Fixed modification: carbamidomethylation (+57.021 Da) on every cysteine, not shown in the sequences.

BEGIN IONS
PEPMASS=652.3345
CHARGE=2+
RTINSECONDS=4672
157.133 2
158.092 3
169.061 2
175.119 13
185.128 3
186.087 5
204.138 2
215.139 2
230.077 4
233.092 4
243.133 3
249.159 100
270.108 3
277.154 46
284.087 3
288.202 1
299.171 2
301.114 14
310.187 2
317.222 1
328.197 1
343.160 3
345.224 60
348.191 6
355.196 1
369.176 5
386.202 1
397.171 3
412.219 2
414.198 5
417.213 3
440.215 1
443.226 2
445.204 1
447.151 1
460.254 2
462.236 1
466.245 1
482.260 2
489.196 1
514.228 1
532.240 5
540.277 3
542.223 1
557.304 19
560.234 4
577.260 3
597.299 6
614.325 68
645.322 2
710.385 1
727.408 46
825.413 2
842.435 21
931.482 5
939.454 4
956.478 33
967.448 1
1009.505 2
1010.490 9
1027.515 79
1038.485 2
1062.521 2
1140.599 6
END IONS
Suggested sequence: YLANDLGPDGIR [99%]
Mods: none
Chemical formula: C57H90N16O19
Error: -1.8 ppm
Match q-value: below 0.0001
Species: Ruegeria pomeroyi
What each peak is: 175.119 -> y_1; 288.202 -> y_2; 345.224 -> y_3; 460.254 -> y_4; 557.304 -> y_5; 614.325 -> y_6; 727.408 -> y_7; 842.435 -> y_8; 956.478 -> y_9; 1027.515 -> y_10; 1140.599 -> y_11; 277.154 -> b_2; 348.191 -> b_3; 462.236 -> b_4; 577.260 -> b_5; 158.092 -> y_1-NH3; 328.197 -> y_3-NH3; 443.226 -> y_4-NH3; 540.277 -> y_5-NH3; 597.299 -> y_6-NH3; 710.385 -> y_7-NH3; 825.413 -> y_8-NH3; 939.454 -> y_9-NH3; 1009.505 -> y_10-H2O; 1010.490 -> y_10-NH3; 445.204 -> b_4-NH3; 560.234 -> b_5-NH3; 249.159 -> a_2; 157.133 -> int(LA-CO); 185.128 -> int(LA); 186.087 -> int(AN); 230.077 -> int(ND); 270.108 -> int(GPD); 299.171 -> int(LAN); 301.114 -> int(AND); 343.160 -> int(NDL); 414.198 -> int(LAND)

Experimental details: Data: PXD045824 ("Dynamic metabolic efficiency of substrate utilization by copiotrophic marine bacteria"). Organisms in this study: Alteromonas macleodii and Ruegeria pomeroyi DSS-3. Sample details: strain: DSS-3; material: cells; medium: acetate. Peptides were produced with trypsin as the protease. The experiment used Orbitrap Fusion as its mass spectrometer.